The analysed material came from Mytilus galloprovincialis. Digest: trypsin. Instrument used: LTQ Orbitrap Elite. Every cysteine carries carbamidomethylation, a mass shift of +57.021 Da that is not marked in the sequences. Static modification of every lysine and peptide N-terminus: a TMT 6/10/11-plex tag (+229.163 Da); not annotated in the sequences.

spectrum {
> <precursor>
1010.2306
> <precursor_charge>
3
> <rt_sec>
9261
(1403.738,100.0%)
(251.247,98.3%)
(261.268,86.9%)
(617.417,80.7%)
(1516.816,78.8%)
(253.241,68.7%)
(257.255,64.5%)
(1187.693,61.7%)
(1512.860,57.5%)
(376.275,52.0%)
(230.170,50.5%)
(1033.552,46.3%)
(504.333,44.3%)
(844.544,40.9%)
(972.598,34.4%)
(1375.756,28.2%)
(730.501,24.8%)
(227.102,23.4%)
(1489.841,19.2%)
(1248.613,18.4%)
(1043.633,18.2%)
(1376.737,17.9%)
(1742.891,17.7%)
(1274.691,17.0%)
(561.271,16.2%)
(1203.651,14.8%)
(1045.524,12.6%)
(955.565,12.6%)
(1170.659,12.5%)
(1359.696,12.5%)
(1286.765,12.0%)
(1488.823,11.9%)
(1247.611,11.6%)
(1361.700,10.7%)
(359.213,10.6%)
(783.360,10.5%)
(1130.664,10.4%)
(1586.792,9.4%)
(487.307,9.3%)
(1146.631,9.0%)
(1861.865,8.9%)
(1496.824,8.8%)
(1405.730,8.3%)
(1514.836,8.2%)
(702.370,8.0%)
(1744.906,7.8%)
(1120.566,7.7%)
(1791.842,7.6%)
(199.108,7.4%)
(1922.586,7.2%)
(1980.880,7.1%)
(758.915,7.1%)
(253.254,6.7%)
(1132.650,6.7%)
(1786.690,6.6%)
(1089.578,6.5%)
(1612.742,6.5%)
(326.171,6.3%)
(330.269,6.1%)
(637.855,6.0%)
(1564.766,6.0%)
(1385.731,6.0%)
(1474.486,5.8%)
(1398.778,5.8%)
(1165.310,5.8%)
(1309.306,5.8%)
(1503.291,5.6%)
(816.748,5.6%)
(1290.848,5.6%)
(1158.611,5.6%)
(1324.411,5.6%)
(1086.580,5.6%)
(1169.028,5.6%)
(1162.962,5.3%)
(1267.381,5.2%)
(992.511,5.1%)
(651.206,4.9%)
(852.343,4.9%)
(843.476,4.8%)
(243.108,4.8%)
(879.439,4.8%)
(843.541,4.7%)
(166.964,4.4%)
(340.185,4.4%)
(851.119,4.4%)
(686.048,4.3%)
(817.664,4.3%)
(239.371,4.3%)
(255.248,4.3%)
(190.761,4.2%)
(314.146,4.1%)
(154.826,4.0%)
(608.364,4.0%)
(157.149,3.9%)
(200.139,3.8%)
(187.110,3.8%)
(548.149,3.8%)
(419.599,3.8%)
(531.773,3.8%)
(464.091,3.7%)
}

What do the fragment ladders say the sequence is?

Precursor m/z = 1010.2306, charge = 3+, neutral mass = 3027.670 Da.

y ladder, starting at 19.018 for water plus a proton, read from the C-terminus:
y1 376.275: +357.257 = K(+229.16)
y2 504.333: +128.058 = Q
y3 617.417: +113.084 = L/I
y4 730.501: +113.084 = L/I
y5 844.544: +114.043 = N
y6 972.598: +128.054 = Q
y7 1043.633: +71.035 = A
y8 1130.664: +87.031 = S
y9 1187.693: +57.029 = G
y10 1286.765: +99.072 = V
y12 1512.860: +226.095 = possibly E + P
What remains between the final y ion and the whole peptide (MH+)? 1515.82 = a stretch of undetermined residues

b series, reading in from the N-terminus, initial value a proton (1.007):
b1 359.213: +358.206 = E with the terminal +229.16
b3 561.271: +202.058 = possibly A + M, or D + S
b5 1033.552: +472.281 = possibly D + K(+229.16)
b6 1146.631: +113.079 = L/I
b7 1203.651: +57.020 = G
b8 1274.691: +71.040 = A
b9 1403.738: +129.047 = E
b10 1516.816: +113.078 = L/I

These singly charged ions give only part of the sequence: E(202.058 Da)(472.281 Da)LGAEL(226.095 Da)VGSAQNLLQK. Mass does not tell L from I, so L stands for either.

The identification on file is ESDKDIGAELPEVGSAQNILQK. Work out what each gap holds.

SD weighs 202.059, for the gap of 202.058.
K[+229.1629]D weighs 472.285, for the gap of 472.281.
PE weighs 226.095, for the gap of 226.095.
Peptide mass: 3027.670 Da (calculated).

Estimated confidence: 99%
Assignments: 199.108 -> internal PE-CO | 227.102 -> internal PE | 230.170 -> cleaved tag | 243.108 -> internal QN | 314.146 -> internal AQN | 326.171 -> internal PEV | 340.185 -> internal ELP | 359.213 -> b1 | 376.275 -> y1 | 487.307 -> y2-NH3 | 504.333 -> y2 | 561.271 -> b3 | 617.417 -> y3 | 637.855 -> b8²⁺ | 702.370 -> b9²⁺ | 730.501 -> y4 | 758.915 -> b10²⁺ | 844.544 -> y5 | 955.565 -> y6-NH3 | 972.598 -> y6 | 1033.552 -> b5 | 1043.633 -> y7 | 1130.664 -> y8 | 1146.631 -> b6 | 1170.659 -> y9-NH3 | 1187.693 -> y9 | 1203.651 -> b7 | 1274.691 -> b8 | 1286.765 -> y10 | 1385.731 -> b9-H2O | 1398.778 -> y11-NH3 | 1403.738 -> b9 | 1488.823 -> a10 | 1512.860 -> y12 | 1514.836 -> p²⁺ | 1516.816 -> b10 | 1742.891 -> b12